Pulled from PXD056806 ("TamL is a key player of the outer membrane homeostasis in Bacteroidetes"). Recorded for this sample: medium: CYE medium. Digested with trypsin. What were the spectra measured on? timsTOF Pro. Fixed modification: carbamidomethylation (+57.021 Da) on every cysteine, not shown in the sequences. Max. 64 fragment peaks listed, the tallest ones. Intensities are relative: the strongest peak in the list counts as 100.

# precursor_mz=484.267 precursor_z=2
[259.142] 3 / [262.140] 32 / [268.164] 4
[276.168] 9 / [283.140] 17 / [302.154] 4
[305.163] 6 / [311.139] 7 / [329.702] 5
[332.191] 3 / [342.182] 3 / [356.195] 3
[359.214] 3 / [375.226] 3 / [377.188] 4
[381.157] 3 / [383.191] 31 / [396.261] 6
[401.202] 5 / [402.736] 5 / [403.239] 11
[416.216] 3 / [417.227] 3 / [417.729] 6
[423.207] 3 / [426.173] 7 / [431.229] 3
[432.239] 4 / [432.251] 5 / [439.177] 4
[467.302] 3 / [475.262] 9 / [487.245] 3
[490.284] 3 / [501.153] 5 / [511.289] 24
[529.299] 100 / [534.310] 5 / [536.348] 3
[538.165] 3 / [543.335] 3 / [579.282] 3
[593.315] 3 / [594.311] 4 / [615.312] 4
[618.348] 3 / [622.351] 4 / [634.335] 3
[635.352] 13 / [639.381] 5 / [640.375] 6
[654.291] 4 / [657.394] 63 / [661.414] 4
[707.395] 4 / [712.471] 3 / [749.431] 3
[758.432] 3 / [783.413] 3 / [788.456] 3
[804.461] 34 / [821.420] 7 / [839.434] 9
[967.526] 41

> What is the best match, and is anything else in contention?
YFKPGIDK
Estimated confidence: 0.99

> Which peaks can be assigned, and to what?
y_2	262.140
y_3	375.226
y_4	432.239
y_5	529.299
y_6	657.394
y_7	804.461
y_7 2+	402.736
b_2	311.139
b_5	593.315
b_7	821.420
y_5-H2O	511.289
y_6-H2O	639.381
y_6-NH3	640.375
a_2	283.140
p-H2O 2+	475.262
p	967.526
int(PGI)	268.164
int(PGID)	383.191
int(KPGI)	396.261

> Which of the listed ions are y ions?
y2, y3, y4, y5, y6 and y7.